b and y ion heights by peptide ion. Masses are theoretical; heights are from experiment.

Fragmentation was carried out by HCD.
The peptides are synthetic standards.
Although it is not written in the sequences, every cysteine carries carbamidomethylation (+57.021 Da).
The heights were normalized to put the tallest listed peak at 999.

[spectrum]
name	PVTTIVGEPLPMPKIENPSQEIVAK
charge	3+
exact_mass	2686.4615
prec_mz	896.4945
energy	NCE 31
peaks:
147.113/354 "y1";
197.128/967 "b2";
218.150/419 "y2";
298.176/999 "b3";
317.218/322 "y3";
399.224/644 "b4";
430.302/161 "y4";
512.308/258 "b5";
611.376/129 "b6";
726.906/322 "y13 2+";
797.440/193 "b8";
840.953/580 "y15 2+";
871.488/419 "y8";
946.021/548 "y17 2+";
1039.054/451 "y19 2+";
1088.588/612 "y20 2+";
1114.574/322 "y10";
1145.130/161 "y21 2+";
1227.658/226 "y11";
1246.177/290 "y23 2+";
1332.723/97 "b13";
1452.806/354 "y13";
1680.899/322 "y15"

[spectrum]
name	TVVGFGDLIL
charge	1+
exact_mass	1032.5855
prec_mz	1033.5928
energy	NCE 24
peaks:
201.123/30 "b2";
300.192/50 "b3";
357.213/50 "b4";
504.282/110 "b5";
561.303/90 "b6";
676.330/440 "b7";
677.387/60 "y6";
734.408/310 "y7";
789.414/999 "b8";
833.477/300 "y8";
902.498/779 "b9"

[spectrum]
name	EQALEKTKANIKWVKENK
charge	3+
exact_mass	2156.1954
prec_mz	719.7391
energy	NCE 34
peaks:
147.113/548 "y1";
258.108/838 "b2";
261.156/741 "y2";
329.146/532 "b3";
390.198/419 "y3";
442.230/64 "b4";
466.272/113 "y7 2+";
500.277/64 "b9 2+";
518.293/741 "y4";
571.272/64 "b5";
615.354/81 "y10 2+";
617.362/532 "y5";
677.888/129 "b12 2+";
679.401/113 "y11 2+";
729.925/322 "y12 2+";
793.972/467 "y13 2+";
803.441/999 "y6";
820.462/145 "b14 2+";
858.494/516 "y14 2+";
915.036/370 "y15 2+";
931.536/612 "y7";
950.554/516 "y16 2+";
1006.052/129 "b17 2+";
1044.620/145 "y8";
1158.663/145 "y9";
1229.700/242 "y10";
1458.843/113 "y12"

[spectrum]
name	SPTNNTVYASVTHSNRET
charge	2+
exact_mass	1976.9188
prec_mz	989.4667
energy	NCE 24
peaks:
185.092/59 "b2";
286.140/59 "b3";
400.183/106 "b4";
514.226/153 "b5";
519.252/82 "y4";
606.284/329 "y5";
615.273/141 "b6";
714.342/235 "b7";
743.343/353 "y6";
789.879/59 "y14 2+";
844.391/540 "y7";
846.900/247 "y15 2+";
865.416/82 "b16 2+";
877.405/118 "b8";
897.424/458 "y16 2+";
929.938/376 "b17 2+";
943.459/153 "y8";
945.951/282 "y17 2+";
948.442/141 "b9";
1030.491/505 "y9";
1101.528/411 "y10";
1134.543/71 "b11";
1235.590/71 "b12";
1264.592/999 "y11";
1363.660/376 "y12";
1372.649/82 "b13";
1464.708/153 "y13";
1578.751/106 "y14";
1793.841/59 "y16"

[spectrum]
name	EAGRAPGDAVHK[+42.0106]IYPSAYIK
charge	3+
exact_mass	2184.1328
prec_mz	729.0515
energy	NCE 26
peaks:
147.113/330 "y1";
260.197/170 "y2";
531.260/260 "b11 2+";
616.313/999 "b12 2+";
631.351/529 "y10 2+";
672.855/589 "b13 2+";
678.382/280 "y6";
716.403/320 "y12 2+";
754.386/599 "b14 2+";
825.385/140 "b9";
841.445/380 "y7";
846.429/70 "b16 2+";
850.954/100 "y15 2+";
881.947/330 "b17 2+";
924.453/450 "b10";
954.529/400 "y8";
963.479/490 "b18 2+";
1020.021/160 "b19 2+";
1124.635/230 "y9";
1261.694/110 "y10";
1507.765/40 "b14"

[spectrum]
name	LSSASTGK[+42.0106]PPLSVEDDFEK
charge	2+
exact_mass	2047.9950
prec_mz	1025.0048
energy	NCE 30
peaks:
147.113/20 "y1";
201.123/20 "b2";
288.155/10 "b3";
359.193/10 "b4";
423.224/10 "y3";
446.225/20 "b5";
538.251/30 "y4";
638.309/70 "y11 2+";
653.278/30 "y5";
756.383/60 "b15 2+";
774.399/50 "b8";
782.320/50 "y6";
881.389/30 "y7";
968.421/80 "y8";
1081.505/20 "y9";
1178.558/80 "y10";
1275.610/999 "y11";
1445.716/30 "y12";
1502.737/60 "y13";
1603.785/30 "y14";
1690.817/20 "y15"

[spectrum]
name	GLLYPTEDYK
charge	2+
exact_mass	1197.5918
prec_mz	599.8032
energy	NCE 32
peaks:
147.113/20 "y1";
171.113/230 "b2";
284.197/380 "b3";
310.176/170 "y2";
328.150/30 "y5 2+";
376.677/100 "y6 2+";
425.203/60 "y3";
447.260/20 "b4";
458.208/30 "y7 2+";
554.246/70 "y4";
655.293/90 "y5";
752.346/999 "y6";
915.409/370 "y7";
1028.494/90 "y8"

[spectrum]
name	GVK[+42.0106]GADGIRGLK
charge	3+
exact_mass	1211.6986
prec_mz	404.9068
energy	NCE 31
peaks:
147.113/260 "y1";
157.097/250 "b2";
228.134/280 "b5 2+";
260.197/20 "y2";
317.218/80 "y3";
322.216/440 "y6 2+";
327.203/150 "b3";
370.701/20 "b8 2+";
379.730/200 "y7 2+";
384.224/20 "b4";
415.248/150 "y8 2+";
443.759/999 "y9 2+";
473.319/110 "y4";
528.812/779 "y10 2+";
570.288/50 "b6";
586.404/80 "y5";
643.425/679 "y6";
758.452/629 "y7";
829.489/280 "y8";
886.510/629 "y9";
896.495/40 "b9"

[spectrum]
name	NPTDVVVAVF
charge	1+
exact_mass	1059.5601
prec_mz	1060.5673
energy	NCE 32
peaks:
212.103/220 "b2";
313.151/70 "b3";
428.178/869 "b4";
527.246/999 "b5";
626.314/879 "b6";
725.383/400 "b7";
796.420/290 "b8"

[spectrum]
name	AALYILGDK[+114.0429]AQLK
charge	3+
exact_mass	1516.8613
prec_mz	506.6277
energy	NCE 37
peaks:
143.081/360 "b2";
147.113/140 "y1";
256.166/210 "b3";
260.197/150 "y2";
351.219/20 "y5 2+";
388.255/150 "y3";
408.732/70 "y6 2+";
419.229/70 "b4";
437.243/70 "y7 2+";
459.293/310 "y4";
493.785/210 "y8 2+";
532.313/20 "b5";
550.327/30 "y9 2+";
631.859/20 "y10 2+";
701.430/260 "y5";
816.457/200 "y6";
817.445/80 "b8";
873.479/999 "y7";
986.563/719 "y8";
1099.647/180 "y9";
1262.710/30 "y10"

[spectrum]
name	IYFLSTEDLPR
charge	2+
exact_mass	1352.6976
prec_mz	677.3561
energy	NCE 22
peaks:
175.119/20 "y1";
272.172/270 "y2";
277.155/859 "b2";
385.256/80 "y3";
424.223/689 "b3";
500.283/100 "y4";
537.307/200 "b4";
539.282/300 "y9 2+";
620.814/100 "y10 2+";
624.339/60 "b5";
629.325/140 "y5";
725.387/10 "b6";
730.373/320 "y6";
817.405/999 "y7";
854.429/20 "b7";
930.489/490 "y8";
969.456/50 "b8";
1077.557/909 "y9";
1082.540/50 "b9";
1240.621/80 "y10"

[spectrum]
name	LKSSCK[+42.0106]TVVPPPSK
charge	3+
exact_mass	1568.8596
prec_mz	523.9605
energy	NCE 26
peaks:
147.113/40 "y1";
242.186/50 "b2";
263.155/220 "y5 2+";
312.689/40 "y6 2+";
331.198/40 "y3";
373.697/10 "b6 2+";
424.221/120 "b7 2+";
428.250/180 "y4";
473.755/110 "b8 2+";
523.289/240 "b9 2+";
525.303/999 "y5";
624.372/310 "y6";
723.440/50 "y7";
746.387/50 "b6";
824.488/40 "y8";
847.434/130 "b7";
946.503/290 "b8";
1045.571/60 "b9"

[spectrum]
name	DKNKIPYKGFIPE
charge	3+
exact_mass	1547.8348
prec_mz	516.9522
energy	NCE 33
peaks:
148.060/30 "y1";
244.129/50 "b2";
245.113/999 "y2";
300.179/40 "b5 2+";
358.172/30 "b3";
430.237/20 "b7 2+";
475.753/10 "y8 2+";
486.267/80 "b4";
494.285/20 "b8 2+";
522.795/20 "b9 2+";
596.330/90 "b10 2+";
599.351/150 "b5";
652.872/110 "b11 2+";
653.364/90 "y11 2+";
690.382/20 "y6";
950.498/10 "y8"